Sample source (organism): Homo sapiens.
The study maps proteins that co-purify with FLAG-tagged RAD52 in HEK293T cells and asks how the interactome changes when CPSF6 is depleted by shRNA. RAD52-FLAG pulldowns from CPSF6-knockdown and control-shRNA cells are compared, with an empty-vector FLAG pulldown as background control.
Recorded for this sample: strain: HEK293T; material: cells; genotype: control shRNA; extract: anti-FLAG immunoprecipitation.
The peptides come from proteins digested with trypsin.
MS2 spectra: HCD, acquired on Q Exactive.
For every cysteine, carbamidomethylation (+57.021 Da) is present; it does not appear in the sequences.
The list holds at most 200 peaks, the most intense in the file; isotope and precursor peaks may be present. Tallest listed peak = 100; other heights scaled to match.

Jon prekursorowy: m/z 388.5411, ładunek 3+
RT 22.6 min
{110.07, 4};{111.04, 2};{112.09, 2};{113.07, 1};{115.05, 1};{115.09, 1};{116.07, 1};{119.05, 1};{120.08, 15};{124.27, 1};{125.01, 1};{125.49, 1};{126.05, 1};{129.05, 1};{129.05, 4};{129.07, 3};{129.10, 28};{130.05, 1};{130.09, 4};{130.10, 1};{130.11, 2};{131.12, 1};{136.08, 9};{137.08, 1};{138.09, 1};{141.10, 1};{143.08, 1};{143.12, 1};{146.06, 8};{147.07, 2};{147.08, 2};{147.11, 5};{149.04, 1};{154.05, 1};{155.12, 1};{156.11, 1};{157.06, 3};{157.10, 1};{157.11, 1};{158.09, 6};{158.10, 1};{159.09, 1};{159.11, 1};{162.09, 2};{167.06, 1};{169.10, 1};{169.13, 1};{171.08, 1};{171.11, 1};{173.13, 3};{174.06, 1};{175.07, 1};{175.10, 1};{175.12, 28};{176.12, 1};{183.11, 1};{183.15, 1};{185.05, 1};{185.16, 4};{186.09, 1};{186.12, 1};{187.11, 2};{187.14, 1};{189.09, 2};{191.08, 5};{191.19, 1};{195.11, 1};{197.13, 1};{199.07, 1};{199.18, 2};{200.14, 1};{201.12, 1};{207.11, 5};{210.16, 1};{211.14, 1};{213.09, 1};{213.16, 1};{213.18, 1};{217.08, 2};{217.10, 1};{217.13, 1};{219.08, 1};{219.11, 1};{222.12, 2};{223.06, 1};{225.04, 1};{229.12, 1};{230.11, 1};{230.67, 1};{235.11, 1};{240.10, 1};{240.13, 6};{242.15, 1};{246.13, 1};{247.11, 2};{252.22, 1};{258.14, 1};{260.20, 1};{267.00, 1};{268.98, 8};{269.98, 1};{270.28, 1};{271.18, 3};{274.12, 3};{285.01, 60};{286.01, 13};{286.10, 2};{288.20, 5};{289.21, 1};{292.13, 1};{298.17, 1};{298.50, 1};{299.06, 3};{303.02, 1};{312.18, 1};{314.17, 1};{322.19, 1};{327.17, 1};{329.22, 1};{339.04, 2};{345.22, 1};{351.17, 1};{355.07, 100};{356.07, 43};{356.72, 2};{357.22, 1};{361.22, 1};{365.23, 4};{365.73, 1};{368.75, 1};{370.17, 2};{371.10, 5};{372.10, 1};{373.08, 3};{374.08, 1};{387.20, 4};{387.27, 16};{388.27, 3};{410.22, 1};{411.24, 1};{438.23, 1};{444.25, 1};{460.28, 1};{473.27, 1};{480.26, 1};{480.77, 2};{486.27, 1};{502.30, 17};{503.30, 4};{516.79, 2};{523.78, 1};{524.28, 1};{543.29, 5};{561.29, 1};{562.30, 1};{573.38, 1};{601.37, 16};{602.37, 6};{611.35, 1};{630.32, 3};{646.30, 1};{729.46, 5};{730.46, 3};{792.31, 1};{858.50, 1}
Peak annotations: immonium R-17 = 112.09, y1-18 = 157.11, y1-17 = 158.09, y1 = 175.12, y1 iso1 = 176.12, a2 = 191.08, b2 = 219.08, y2-17 = 271.18, y2 = 288.20, y2 iso1 = 289.21, int. VDV = 314.17, y6-17^2 = 356.72, y6^2 = 365.23, y6^2 iso1 = 365.73, int. SEKV = 444.25, y8^2 = 473.27, y4 = 502.30, y4 iso1 = 503.30, y9^2 = 516.79, y5 = 601.37, y5 iso1 = 602.37, y6 = 729.46, y6 iso1 = 730.46, y7 = 858.50
Candidates:
1. MSSEKVDVLR [very high, 99%]
Mods: none
Precursor mass error: -0.1 ppm
Bond coverage: 8 of 9
Residues the ladder does not order: D7-V8